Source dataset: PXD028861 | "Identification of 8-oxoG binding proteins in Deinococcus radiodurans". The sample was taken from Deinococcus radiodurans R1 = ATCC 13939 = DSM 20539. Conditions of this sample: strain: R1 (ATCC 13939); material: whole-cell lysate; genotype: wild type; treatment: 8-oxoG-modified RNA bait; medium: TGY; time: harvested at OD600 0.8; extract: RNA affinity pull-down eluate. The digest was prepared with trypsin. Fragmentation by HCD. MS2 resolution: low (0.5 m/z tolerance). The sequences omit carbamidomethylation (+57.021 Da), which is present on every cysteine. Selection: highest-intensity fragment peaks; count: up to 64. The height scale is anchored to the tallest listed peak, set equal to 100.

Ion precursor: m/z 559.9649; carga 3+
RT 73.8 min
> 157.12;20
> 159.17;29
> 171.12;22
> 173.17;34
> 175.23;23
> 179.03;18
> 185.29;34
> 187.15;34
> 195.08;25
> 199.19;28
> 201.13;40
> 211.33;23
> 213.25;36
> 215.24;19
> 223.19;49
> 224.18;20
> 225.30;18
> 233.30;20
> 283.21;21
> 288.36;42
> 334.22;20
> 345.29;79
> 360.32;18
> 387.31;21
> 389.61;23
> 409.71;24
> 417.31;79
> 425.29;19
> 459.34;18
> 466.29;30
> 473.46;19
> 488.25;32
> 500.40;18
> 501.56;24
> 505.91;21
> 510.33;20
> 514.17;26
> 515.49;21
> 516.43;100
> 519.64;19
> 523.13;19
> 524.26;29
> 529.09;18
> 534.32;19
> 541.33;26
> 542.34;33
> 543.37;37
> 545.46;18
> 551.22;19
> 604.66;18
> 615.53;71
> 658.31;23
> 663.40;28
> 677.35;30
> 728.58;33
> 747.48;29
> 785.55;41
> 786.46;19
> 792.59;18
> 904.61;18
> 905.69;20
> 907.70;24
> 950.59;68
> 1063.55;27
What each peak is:
mz,ion
175.23,y1
288.36,y2
417.31,y3
516.43,y4
615.53,y5
728.58,y6
785.55,y7
387.31,b3
534.32,b4
663.40,b5
792.59,b6
950.59,b8
1063.55,b9
786.46,y7 iso1
Likeliest peptide: RETFEETGLVVELR (almost certain, 99%)
Molecular formula: C73H120N20O25; Mass error: -0.3 ppm; Matched intensity: 32%; Bond coverage: 11 of 13; Species: Deinococcus radiodurans; Measured neutral mass: 1676.873 Da; Order not shown by the fragments: R1-T3